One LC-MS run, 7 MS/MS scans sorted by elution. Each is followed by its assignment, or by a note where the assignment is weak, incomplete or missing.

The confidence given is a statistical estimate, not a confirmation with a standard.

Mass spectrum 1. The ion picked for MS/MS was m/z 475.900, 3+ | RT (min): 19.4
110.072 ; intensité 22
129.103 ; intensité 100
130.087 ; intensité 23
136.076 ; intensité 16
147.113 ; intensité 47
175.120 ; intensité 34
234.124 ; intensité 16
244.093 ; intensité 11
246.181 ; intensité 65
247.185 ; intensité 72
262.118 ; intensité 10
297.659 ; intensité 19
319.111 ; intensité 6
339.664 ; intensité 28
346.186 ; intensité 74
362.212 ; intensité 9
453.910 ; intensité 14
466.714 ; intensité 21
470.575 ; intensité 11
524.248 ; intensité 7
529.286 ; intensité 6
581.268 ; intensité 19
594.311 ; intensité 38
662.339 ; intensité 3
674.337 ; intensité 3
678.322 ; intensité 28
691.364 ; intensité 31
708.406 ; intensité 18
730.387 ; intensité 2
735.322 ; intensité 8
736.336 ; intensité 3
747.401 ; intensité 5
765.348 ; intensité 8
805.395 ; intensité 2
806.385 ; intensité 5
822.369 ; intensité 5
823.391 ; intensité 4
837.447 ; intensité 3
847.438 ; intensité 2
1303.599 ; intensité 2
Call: TKNFEDPPNHAR, 0.90
Bonds covered: 4 of 11
Organism: Mus musculus
Order taken from the database: T1-E5, P8-A11
Fragment annotation: 346.19 y6++, 594.31 y5+, 175.12 y1+, 691.36 y6+, 110.07 imm H, 297.66 y5++, 806.39 y7+, 674.34 y6-NH3+

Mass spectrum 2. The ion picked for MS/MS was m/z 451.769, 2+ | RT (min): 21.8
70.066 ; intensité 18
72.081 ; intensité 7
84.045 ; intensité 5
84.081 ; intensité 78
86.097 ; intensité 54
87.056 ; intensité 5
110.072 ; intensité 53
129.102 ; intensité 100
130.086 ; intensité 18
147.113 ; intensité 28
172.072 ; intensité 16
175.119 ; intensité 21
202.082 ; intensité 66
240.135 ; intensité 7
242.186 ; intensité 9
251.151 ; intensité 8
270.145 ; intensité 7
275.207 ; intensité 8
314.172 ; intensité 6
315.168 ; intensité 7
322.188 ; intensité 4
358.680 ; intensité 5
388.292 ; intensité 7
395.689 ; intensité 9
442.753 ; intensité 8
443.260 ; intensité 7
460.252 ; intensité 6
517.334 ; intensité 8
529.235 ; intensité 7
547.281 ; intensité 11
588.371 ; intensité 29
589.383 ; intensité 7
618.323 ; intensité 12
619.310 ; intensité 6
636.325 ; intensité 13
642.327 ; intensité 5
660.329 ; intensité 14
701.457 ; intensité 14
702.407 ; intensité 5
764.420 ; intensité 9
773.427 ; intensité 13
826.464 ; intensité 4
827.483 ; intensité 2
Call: SNIAELKK, 0.99
Bonds covered: 6 of 7
Organism: Mus musculus
Order taken from the database: S1-N2
Fragment annotation: 129.10 y1-H2O+, 84.08 imm K-NH3, 202.08 b2+, 86.10 imm L/I, 588.37 y5+, 147.11 y1+, 130.09 y1-NH3+, 701.46 y6+, 275.21 y2+, 517.33 y4+, 315.17 b3+, 388.29 y3+, 443.26 parent-NH3++, 314.17 IAE internal, 87.06 imm N, 84.05 imm E-H2O

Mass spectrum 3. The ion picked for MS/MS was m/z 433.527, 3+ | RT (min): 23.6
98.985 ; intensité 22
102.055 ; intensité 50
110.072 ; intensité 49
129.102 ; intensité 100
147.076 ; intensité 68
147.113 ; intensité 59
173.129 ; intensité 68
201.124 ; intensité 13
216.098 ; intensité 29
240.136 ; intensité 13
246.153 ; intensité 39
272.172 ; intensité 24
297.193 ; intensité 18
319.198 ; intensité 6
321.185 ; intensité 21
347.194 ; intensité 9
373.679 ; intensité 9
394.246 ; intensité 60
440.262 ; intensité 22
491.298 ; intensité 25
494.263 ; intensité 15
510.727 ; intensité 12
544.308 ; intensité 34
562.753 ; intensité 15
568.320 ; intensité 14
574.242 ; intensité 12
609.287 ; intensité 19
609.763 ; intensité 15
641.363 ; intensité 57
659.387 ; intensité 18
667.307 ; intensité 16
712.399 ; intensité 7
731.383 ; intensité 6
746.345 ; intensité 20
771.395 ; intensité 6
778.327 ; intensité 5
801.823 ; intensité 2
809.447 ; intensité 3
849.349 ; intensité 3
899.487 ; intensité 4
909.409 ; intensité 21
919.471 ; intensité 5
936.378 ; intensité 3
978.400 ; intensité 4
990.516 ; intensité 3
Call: SSSQYHDFAEK, 0.99
Bonds covered: 7 of 10
Organism: Mus musculus
Order taken from the database: S3-Q4, A9-E10
Fragment annotation: 129.10 y1-H2O+, 147.08 a2+, 147.11 y1+, 102.06 imm E, 110.07 imm H, 909.41 y7+, 746.35 y6+, 609.29 y5+, 494.26 y4+, 562.75 y9++, 510.73 y8-NH3++, 373.68 y6++, 347.19 y3+
Further peaks fit a co-eluting peptide: KPAPPPAPPQATK (3+), giving 297.19 b3+, 319.20 y3+, 394.25 b4+, 491.30 b5+, 544.31 y5+, 641.36 y6+, 659.39 b7+, 712.40 y7+, 809.45 y8+

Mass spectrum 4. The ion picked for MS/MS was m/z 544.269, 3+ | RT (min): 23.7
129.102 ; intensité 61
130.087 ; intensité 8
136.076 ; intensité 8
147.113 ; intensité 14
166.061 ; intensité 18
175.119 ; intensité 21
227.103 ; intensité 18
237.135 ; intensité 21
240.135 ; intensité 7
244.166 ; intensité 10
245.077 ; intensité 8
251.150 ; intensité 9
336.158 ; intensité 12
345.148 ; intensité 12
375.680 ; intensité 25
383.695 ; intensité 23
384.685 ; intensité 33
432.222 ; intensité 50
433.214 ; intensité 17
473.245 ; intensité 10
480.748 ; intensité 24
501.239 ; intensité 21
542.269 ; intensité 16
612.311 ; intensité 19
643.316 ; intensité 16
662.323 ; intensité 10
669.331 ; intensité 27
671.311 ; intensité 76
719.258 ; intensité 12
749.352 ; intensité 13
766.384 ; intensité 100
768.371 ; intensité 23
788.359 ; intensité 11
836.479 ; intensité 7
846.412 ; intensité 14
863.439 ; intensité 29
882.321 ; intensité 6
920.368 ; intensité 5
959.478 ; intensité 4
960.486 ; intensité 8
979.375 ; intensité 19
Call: FDPINYLGEYLMR, 0.45; or DKNDYLPLYSSSTK, 0.20
Fragment annotation (top candidate): 432.22 y7-H2O++, 384.69 y6++, 863.44 b7+, 375.68 y6-H2O++, 768.37 y6+, 175.12 y1+, 846.41 b7-NH3+, 473.25 b4+, 136.08 imm Y

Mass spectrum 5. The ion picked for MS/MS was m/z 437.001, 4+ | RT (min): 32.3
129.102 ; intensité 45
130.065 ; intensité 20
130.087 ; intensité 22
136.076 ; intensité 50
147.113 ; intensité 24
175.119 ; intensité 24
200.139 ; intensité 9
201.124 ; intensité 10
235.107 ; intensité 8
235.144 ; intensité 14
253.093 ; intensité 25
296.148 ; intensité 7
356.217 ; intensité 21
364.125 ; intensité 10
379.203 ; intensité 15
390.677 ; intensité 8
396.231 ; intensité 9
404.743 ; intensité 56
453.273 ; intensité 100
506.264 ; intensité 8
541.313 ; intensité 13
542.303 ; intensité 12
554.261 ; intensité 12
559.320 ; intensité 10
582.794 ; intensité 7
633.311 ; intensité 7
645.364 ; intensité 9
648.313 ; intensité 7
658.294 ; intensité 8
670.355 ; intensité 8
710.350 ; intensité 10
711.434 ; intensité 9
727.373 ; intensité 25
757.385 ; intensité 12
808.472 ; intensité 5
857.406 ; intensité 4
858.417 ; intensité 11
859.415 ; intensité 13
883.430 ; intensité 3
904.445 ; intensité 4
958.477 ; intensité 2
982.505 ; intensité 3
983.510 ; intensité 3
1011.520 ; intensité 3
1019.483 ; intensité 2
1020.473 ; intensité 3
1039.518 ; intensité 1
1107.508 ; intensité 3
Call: KLNEGQGLPPPPRVSR, 0.90
Bonds covered: 7 of 15
Organism: Mus musculus
Order taken from the database: K1-G5, P11-S15
Fragment annotation: 453.27 y8++, 404.74 y7++, 727.37 b7+, 175.12 y1+, 356.22 y6++, 542.30 b5+, 710.35 b7-NH3+, 711.43 y6+, 396.23 y7-NH3++, 670.36 b6+, 808.47 y7+

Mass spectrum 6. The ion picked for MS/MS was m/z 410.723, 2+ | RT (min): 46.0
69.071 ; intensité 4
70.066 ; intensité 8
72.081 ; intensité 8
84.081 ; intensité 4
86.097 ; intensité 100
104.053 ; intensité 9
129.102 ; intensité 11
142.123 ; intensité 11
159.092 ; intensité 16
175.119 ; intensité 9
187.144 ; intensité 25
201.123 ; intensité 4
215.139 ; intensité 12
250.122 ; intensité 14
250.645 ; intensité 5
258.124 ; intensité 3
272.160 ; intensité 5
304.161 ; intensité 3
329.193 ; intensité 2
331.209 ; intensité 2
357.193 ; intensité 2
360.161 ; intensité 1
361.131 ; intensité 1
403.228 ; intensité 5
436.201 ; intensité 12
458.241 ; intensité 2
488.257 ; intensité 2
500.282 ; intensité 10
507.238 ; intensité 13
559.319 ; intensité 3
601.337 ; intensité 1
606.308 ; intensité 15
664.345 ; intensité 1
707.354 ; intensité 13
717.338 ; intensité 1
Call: ITVAWCK, 0.99
Bonds covered: 5 of 6
Order taken from the database: C6-K7
Fragment annotation: 86.10 imm L/I, 187.14 a2+, 159.09 imm W, 606.31 y5+, 250.12 y2+, 507.24 y4+, 707.35 y6+, 436.20 y3+, 215.14 b2+, 129.10 y1-H2O+, 72.08 imm V, 272.16 TVA internal, 84.08 imm K-NH3, 201.12 TV internal, 258.12 AW internal, 458.24 TVAW internal, 357.19 VAW internal, 361.13 AWC internal

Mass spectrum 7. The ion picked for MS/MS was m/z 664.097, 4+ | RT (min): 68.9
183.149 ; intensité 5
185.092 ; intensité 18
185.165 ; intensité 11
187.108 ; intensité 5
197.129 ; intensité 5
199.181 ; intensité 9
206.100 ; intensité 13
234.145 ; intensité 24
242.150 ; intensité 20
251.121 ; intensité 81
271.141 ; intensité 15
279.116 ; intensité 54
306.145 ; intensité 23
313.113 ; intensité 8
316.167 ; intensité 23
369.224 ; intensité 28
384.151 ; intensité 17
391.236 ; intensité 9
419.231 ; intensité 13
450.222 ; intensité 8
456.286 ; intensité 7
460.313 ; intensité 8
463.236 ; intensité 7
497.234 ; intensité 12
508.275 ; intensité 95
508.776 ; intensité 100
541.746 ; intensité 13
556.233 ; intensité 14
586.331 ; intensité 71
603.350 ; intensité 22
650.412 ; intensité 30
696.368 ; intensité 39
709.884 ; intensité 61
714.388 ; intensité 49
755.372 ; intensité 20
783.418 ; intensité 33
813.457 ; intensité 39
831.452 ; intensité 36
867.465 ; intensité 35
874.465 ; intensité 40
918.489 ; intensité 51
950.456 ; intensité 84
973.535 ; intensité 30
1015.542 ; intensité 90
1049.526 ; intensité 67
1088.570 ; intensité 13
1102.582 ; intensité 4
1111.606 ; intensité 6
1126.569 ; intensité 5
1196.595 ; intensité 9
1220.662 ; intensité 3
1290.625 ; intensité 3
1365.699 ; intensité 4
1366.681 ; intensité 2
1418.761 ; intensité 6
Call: EAEKPAFFPAFPTEGPKLPTEPPR, 0.90
Bonds covered: 6 of 23
Organism: Mus musculus
Order taken from the database: E1-F8, P9-A10, P12-T13, E14-L18, P19-E21, P22-R24
Fragment annotation: 709.88 y13++, 696.37 y6+, 867.47 y16++, 783.42 y14++, 369.22 y3+, 755.37 b7-H2O+, 1418.76 y13+, 1220.66 y11+
Further peaks fit a co-eluting peptide: MFVGGLSWDTSK (2+), giving 234.15 y2+, 279.12 b2+, 450.22 y4+, 950.46 y9+, 1049.53 y10+, 1196.60 y11+

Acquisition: The sample material stems from Mus musculus. Nuclear extracts from 50 million cells, sonication and Benzonase digestion, overnight GFP-trap magnetic agarose immunoprecipitation, five washes. Recorded for this sample: material: nuclear extract; extract: GFP-trap immunoprecipitate. Digest: trypsin. The measurements used Q Exactive HF-X as the mass spectrometer and HCD for fragmentation.